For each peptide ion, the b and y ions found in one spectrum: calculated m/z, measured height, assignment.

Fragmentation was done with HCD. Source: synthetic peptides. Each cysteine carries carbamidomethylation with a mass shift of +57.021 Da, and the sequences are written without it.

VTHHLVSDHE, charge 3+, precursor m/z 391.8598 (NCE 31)
148.060	210	y1+
201.123	170	b2+
238.124	50	b4++
285.119	999	y2+
293.627	10	y5++
294.666	100	b5++
338.182	190	b3+
344.200	20	b6++
400.146	240	y3+
418.698	909	y7++
445.230	40	b8++
475.241	320	b4+
487.178	759	y4+
487.228	450	y8++
537.752	719	y9++
586.247	789	y5+
588.325	220	b5+
687.394	10	b6+
699.331	649	y6+
836.390	899	y7+
889.453	30	b8+

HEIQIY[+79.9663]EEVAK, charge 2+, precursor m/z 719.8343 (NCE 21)
147.113	280	y1+
218.150	260	y2+
267.109	999	b2+
317.218	90	y3+
380.193	569	b3+
446.261	100	y4+
508.251	80	b4+
611.263	70	b9++
621.336	110	b5+
818.333	260	y6+
931.417	300	y7+
993.408	60	b7+
1059.476	260	y8+
1122.450	240	b8+
1172.560	949	y9+
1221.519	300	b9+
1292.556	320	b10+
1301.602	230	y10+

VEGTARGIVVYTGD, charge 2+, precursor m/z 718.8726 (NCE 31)
134.045	90	y1+
191.066	200	y2+
229.118	130	b2+
286.140	20	b3+
292.114	549	y3+
392.719	50	b8++
442.253	200	b9++
455.177	220	y4+
458.225	10	b5+
491.788	80	b10++
554.246	40	y5+
614.326	30	b6+
623.843	60	b12++
671.347	20	b7+
784.431	190	b8+
883.500	629	b9+
979.521	20	y9+
982.568	999	b10+
1145.631	549	b11+
1208.627	100	y12+
1246.679	50	b12+
1337.670	20	y13+

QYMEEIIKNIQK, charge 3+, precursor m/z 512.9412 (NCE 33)
147.113	541	y1+
275.171	132	y2+
292.129	48	b2+
315.700	120	y5++
372.242	156	y6++
388.255	96	y3+
423.170	24	b3+
428.784	229	y7++
493.306	421	y8++
502.298	470	y4+
557.827	806	y9++
623.347	999	y10++
630.393	782	y5+
631.826	60	b10++
681.255	36	b5+
695.855	36	b11++
704.879	96	y11++
743.477	602	y6+
856.561	229	y7+
985.604	156	y8+
1114.647	72	y9+

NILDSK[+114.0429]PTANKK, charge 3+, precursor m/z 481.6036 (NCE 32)
147.113	170	y1+
228.134	190	b2+
275.208	50	y2+
329.698	50	y6++
341.218	40	b3+
389.251	50	y3+
450.767	40	y7++
456.245	30	b4+
460.288	80	y4+
494.283	210	y8++
551.796	190	y9++
561.336	50	y5+
608.338	380	y10++
658.388	999	y6+
900.526	20	y7+
987.558	70	y8+
1102.585	50	y9+

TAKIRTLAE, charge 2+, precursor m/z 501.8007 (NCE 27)
148.060	230	y1+
173.092	230	b2+
219.098	170	y2+
301.187	50	b3+
392.756	180	b7++
414.271	220	b4+
415.758	999	y7++
428.274	380	b8++
433.229	10	y4+
451.277	300	y8++
570.372	40	b5+
589.330	230	y5+
671.420	20	b6+
702.414	460	y6+
784.504	100	b7+
830.509	360	y7+
855.541	120	b8+
901.547	20	y8+

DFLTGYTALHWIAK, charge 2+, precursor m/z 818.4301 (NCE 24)
147.113	160	y1+
218.150	370	y2+
263.103	989	b2+
331.234	190	y3+
376.187	539	b3+
470.274	10	y8++
477.234	380	b4+
517.313	300	y4+
534.256	100	b5+
551.806	40	y9++
580.317	200	y10++
630.840	999	y11++
653.317	20	b11++
654.372	330	y5+
687.382	869	y12++
697.319	150	b6+
745.377	20	b13++
760.917	250	y13++
767.456	230	y6+
798.367	70	b7+
838.493	300	y7+
869.404	50	b8+
939.541	639	y8+
982.488	70	b9+
1102.604	290	y9+
1119.547	160	b10+
1159.626	839	y10+
1260.674	839	y11+
1305.626	140	b11+
1373.758	120	y12+
1418.710	220	b12+
1489.747	130	b13+

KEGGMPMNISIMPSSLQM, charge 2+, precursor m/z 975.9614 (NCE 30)
150.058	30	y1+
258.145	30	b2+
278.117	350	y2+
315.166	20	b3+
372.188	20	b4+
391.201	60	y3+
478.233	30	y4+
479.728	20	b9++
503.228	330	b5+
523.244	20	b10++
565.265	20	y5+
579.786	50	b11++
600.281	20	b6+
645.306	170	b12++
662.318	999	y6+
731.321	110	b7+
793.358	380	y7+
845.364	90	b8+
901.436	20	b17++
958.448	340	b9+
1045.480	120	b10+
1158.565	440	b11+
1289.605	639	b12+
1473.690	30	b14+

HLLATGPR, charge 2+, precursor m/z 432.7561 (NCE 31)
175.119	90	y1+
251.150	470	b2+
272.172	10	y2+
329.193	20	y3+
364.234	30	b3+
430.241	50	y4+
501.278	210	y5+
614.362	999	y6+
727.446	470	y7+

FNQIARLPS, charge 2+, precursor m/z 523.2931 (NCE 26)
106.050	140	y1+
203.103	899	y2+
262.119	400	b2+
316.187	100	y3+
365.703	70	b6++
390.177	380	b3+
392.737	130	y7++
422.245	80	b7++
449.759	100	y8++
472.288	250	y4+
503.261	120	b4+
543.325	999	y5+
574.298	30	b5+
656.409	649	y6+
730.399	130	b6+
784.468	500	y7+
843.484	450	b7+
898.510	60	y8+

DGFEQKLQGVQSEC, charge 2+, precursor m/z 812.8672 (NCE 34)
173.056	20	b2+
179.048	999	y1+
308.091	90	y2+
320.124	70	b3+
395.123	100	y3+
449.167	70	b4+
502.246	30	b9++
523.182	60	y4+
577.225	60	b5+
659.325	20	b12++
705.320	50	b6+
818.404	100	b7+
946.463	80	b8+
1003.484	40	b9+
1048.509	20	y9+
1102.553	30	b10+